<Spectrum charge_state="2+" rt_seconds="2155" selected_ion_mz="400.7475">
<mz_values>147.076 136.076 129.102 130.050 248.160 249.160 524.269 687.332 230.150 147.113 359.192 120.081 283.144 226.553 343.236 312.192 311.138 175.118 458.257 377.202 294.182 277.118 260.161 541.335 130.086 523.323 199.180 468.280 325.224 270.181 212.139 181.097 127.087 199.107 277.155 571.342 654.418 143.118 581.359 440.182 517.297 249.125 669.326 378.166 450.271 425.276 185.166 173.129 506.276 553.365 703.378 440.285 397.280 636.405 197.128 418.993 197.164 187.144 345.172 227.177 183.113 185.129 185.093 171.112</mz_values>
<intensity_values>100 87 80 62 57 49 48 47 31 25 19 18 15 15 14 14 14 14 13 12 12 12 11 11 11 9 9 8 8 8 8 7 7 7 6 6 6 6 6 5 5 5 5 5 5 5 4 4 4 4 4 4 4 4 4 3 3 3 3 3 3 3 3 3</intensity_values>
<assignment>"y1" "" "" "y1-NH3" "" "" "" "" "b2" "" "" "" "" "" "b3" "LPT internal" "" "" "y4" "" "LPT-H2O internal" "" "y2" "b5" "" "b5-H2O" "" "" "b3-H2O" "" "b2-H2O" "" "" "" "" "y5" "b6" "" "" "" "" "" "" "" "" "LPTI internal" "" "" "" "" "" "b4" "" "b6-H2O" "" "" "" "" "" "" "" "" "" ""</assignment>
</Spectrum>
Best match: TKLPTIQ
Probability correct: 95%
Also possible: none
Mods: none
Formula: C36H65N9O11
Calculated mass: 799.4804 Da
Explained intensity: 32%
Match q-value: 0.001
Species: Fervidobacterium pennivorans
Termini: one end was not made by the enzyme

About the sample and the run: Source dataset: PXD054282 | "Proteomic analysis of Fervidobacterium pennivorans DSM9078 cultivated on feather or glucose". The sample material stems from Fervidobacterium pennivorans DSM 9078. Experimental condition: strain: DSM 9078; genome: CP003260. Cleavage enzyme: trypsin. Source instrument: Orbitrap Exploris 480.